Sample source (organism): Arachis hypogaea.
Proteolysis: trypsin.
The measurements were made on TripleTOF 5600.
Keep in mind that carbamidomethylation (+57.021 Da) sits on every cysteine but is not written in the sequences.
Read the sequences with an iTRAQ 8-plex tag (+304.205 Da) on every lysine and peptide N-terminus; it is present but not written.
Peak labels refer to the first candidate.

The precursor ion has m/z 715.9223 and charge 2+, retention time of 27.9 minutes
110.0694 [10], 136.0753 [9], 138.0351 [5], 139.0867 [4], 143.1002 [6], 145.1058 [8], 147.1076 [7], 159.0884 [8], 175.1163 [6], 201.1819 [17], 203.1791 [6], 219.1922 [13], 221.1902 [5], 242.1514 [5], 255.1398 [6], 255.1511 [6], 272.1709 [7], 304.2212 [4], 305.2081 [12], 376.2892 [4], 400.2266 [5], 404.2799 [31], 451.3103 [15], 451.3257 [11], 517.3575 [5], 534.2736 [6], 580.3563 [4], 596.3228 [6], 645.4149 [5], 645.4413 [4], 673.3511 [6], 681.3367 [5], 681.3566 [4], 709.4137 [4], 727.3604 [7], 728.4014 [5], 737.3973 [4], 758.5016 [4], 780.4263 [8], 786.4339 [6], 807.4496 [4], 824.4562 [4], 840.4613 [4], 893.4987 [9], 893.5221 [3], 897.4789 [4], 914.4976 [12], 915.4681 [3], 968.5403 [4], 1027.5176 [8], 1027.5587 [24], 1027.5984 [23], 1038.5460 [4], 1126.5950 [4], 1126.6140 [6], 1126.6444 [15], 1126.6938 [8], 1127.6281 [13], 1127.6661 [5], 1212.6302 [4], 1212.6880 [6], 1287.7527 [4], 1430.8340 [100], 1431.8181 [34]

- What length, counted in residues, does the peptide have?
  9 residues in total.

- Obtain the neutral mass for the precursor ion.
  Take the m/z, subtract 1.00728, multiply what remains by 2, and you get 1429.830 Da.

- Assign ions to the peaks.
  y1 +R 175.1163 | y2 +P 272.1709 | y3 +Q 400.2266 | y5 +SW 673.3511 | y6 +L 786.4339 | y7 +Q 914.4976 | y8 +I 1027.5587 | b1 +V 404.2799 | b2 +I 517.3575 | b3 +Q 645.4149 | b4 +L 758.5016 | y2-NH3 255.1398 | a1 376.2892 | parent 1430.8340 | Imm-W 159.0884 | tag ion 305.2081

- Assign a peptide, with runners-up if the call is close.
  VIQLSWQPR
Chance of being right: 99%
Alternatives: none

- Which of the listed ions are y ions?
  y1, y2, y3, y5, y6, y7 and y8.